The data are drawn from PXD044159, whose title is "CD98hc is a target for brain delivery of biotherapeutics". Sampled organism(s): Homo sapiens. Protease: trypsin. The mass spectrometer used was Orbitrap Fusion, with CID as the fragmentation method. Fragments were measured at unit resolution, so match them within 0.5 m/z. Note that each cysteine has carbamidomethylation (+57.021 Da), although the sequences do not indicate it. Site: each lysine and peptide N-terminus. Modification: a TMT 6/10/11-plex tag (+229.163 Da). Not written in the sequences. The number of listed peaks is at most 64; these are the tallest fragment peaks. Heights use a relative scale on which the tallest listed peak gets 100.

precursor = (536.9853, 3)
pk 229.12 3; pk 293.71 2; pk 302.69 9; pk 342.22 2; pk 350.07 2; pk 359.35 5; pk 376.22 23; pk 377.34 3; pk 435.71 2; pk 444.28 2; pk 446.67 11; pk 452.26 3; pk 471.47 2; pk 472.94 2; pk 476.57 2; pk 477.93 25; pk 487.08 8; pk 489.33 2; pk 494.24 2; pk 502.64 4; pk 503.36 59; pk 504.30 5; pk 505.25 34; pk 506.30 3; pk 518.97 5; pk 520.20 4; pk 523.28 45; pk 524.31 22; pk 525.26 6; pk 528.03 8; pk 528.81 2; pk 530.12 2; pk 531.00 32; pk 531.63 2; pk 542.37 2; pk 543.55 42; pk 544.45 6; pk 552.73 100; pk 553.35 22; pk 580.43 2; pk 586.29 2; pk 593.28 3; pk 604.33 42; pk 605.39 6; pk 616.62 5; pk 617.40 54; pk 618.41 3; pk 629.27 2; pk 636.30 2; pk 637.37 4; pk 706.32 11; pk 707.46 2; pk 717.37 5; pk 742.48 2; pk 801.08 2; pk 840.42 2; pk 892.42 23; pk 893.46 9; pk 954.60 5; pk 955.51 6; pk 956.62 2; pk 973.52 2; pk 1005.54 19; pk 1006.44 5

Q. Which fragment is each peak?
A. 376.22 = y1 +K; 505.25 = y2 +E; 604.33 = y3 +V; 302.69 = y3++; 717.37 = y4 +I; 452.26 = y5++ +W; 593.28 = b3 +FSE; 706.32 = b4 +L; 892.42 = b5 +W; 446.67 = b5++; 1005.54 = b6 +I; 503.36 = b6++; 552.73 = b7++ +V; 494.24 = b6-H2O++; 531.00 = p-H2O+++; 377.34 = y1 13C; 506.30 = y2 13C; 605.39 = y3 13C; 707.46 = b4 13C; 893.46 = b5 13C; 1006.44 = b6 13C

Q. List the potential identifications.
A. FSELWIVEK
Probability correct: 99%
Also possible: none in contention

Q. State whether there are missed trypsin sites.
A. Zero missed sites.